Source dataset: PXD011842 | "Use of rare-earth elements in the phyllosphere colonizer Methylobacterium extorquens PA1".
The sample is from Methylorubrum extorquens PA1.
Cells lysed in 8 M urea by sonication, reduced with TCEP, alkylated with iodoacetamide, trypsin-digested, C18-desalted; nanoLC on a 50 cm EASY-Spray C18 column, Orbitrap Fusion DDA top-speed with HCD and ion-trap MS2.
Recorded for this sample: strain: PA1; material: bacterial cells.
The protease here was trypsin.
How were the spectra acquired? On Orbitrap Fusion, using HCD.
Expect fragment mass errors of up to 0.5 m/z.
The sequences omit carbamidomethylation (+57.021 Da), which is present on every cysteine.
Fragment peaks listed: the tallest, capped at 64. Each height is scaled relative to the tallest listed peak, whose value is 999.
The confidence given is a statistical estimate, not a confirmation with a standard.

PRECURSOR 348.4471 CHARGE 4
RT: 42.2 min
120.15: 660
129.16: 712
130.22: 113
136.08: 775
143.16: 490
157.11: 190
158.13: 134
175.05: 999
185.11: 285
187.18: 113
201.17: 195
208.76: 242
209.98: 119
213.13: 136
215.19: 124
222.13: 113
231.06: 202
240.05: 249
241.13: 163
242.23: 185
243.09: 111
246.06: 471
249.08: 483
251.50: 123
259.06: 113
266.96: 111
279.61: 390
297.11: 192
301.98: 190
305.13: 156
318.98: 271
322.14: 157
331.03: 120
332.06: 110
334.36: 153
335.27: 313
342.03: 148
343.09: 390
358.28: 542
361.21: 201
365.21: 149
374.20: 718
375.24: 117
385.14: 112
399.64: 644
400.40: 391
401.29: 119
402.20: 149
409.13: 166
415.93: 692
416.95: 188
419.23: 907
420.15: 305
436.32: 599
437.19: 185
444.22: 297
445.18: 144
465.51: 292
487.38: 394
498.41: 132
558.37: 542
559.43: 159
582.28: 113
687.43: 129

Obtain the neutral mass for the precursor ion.
It comes to 1389.759 Da, via (m/z − 1.00728) × 4.

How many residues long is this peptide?
12 residues.

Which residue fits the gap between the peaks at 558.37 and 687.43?
Peak-to-peak difference 129.06; matches glutamate (E), residue mass 129.04.

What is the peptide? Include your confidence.
EKGFLEEALKAR [0.99]

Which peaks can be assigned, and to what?
| m/z | ion |
|---|---|
| 120.15 | immonium F |
| 157.11 | y1-H2O |
| 175.05 | y1 |
| 240.05 | b2-H2O |
| 246.06 | y2 |
| 297.11 | b3-H2O |
| 374.20 | y3 |
| 375.24 | y3 M+1 |
| 465.51 | y8++ |
| 487.38 | y4 |
| 558.37 | y5 |
| 559.43 | y5 M+1 |
| 687.43 | y6 |

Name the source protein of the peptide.
Putative aliphatic sulfonates-binding protein (KEC54_01430, A0AAX3WFX3), residues 48 to 59 (shared; other genes: 2).